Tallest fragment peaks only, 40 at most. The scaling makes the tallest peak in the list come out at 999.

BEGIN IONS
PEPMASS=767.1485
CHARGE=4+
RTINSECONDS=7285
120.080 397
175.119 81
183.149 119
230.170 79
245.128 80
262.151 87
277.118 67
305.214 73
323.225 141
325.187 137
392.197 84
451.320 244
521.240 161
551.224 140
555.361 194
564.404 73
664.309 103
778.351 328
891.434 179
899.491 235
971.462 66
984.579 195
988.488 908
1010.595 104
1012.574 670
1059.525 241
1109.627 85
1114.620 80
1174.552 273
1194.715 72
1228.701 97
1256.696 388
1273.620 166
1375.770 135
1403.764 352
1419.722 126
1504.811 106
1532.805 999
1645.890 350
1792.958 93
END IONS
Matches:
1. (tmtpro)-IHESAGLPFFEIFVDAPLNIC(cam)ESR (confident)
Molecular formula: C134[13C]7H214N32[15N]2O40S
Precursor error: -0.1 ppm
Intensity explained: 88%
Bond coverage: 18 of 23
Observed mass: 3064.565 Da
Assignments: {"120.08": "imm(F)", "175.12": "y1", "245.13": "int(PF)", "262.15": "y2", "277.12": "int(FE)", "305.21": "tag ion", "325.19": "int(PLN)", "392.20": "int(PFF)", "521.24": "int(PFFE)", "551.22": "y4", "555.36": "b2", "664.31": "y5", "778.35": "y6", "891.43": "y7", "899.49": "b6", "971.46": "y8-NH3", "984.58": "a7", "988.49": "y8", "1012.57": "b7", "1059.53": "y9", "1109.63": "b8", "1174.55": "y10", "1228.70": "a9", "1256.70": "b9", "1273.62": "y11", "1375.77": "a10", "1403.76": "b10", "1504.81": "a11", "1532.81": "b11", "1645.89": "b12", "1792.96": "b13"}

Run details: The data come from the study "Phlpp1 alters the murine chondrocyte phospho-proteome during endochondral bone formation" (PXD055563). Organism of origin: Mus musculus. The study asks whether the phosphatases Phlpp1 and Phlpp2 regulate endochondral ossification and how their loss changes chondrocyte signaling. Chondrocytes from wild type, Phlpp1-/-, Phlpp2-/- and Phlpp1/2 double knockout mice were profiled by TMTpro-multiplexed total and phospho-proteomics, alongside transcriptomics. Recorded for this sample: material: chondrocytes; extract: total protein (unenriched); fraction: 07. Protein cleavage by trypsin. The experiment used Orbitrap Fusion Lumos as its mass spectrometer.